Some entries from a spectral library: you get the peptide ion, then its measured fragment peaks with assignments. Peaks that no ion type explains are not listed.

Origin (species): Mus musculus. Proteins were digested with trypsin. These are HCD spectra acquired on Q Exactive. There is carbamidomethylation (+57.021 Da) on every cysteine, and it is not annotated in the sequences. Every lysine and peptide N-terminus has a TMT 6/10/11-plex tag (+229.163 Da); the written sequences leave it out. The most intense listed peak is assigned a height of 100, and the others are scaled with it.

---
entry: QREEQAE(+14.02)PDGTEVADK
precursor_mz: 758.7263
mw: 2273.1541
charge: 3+
peaks:
  213.087: 11  # internal PD
  230.170: 53  # intact tag
  231.098: 3  # internal TE
  270.108: 13  # internal PDG
  322.191: 8  # b3 2+
  376.276: 100  # y1
  386.712: 21  # b4 2+
  450.741: 27  # b5 2+
  477.746: 4  # b6-NH3 2+
  486.259: 33  # b6 2+
  491.303: 31  # y2
  557.789: 43  # b7 2+
  562.340: 57  # y3
  661.408: 26  # y4
  663.828: 38  # b9 2+
  733.856: 3  # b11-H2O 2+
  734.358: 4  # b11-H2O 2+ isotope
  755.389: 4  # b4-NH3
  772.416: 9  # b4
  790.450: 12  # y5
  807.385: 10  # b12 2+
  883.446: 8  # b5-NH3
  900.475: 10  # b5
  943.513: 13  # a6
  948.522: 27  # y7
  954.485: 9  # b6-NH3
  971.513: 20  # b6
  1086.575: 23  # a7
  1097.548: 4  # b7-NH3
  1098.542: 5  # b7-NH3 isotope
  1114.571: 13  # b7
  1160.594: 9  # y9
  1326.645: 8  # b9
Est. probability: 90%

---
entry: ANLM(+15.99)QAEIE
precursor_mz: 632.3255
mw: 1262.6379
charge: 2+
peaks:
  101.071: 17  # immonium Q
  102.055: 10  # immonium E
  148.060: 34  # y1
  172.108: 3  # internal QA-CO
  173.092: 3  # internal AE-CO
  183.076: 9  # internal AE-H2O
  200.103: 6  # internal QA
  201.087: 13  # internal AE
  230.170: 16  # intact tag
  243.134: 5  # y2-H2O
  261.144: 30  # y2
  273.212: 3  # a1
  276.101: 8  # internal M(+15.99)Q
  301.207: 8  # b1
  311.134: 9  # internal QAE-H2O
  329.146: 4  # internal QAE
  387.255: 4  # a2
  415.250: 38  # b2
  500.339: 18  # a3
  510.323: 3  # b3-H2O
  528.334: 100  # b3
  611.371: 21  # b4-CH4SO
  675.369: 36  # b4
  739.429: 12  # b5-CH4SO
  803.427: 11  # b5
  810.466: 7  # b6-CH4SO
  874.469: 4  # b6
  939.509: 8  # b7-CH4SO
  1003.510: 5  # b7
Est. probability: 99%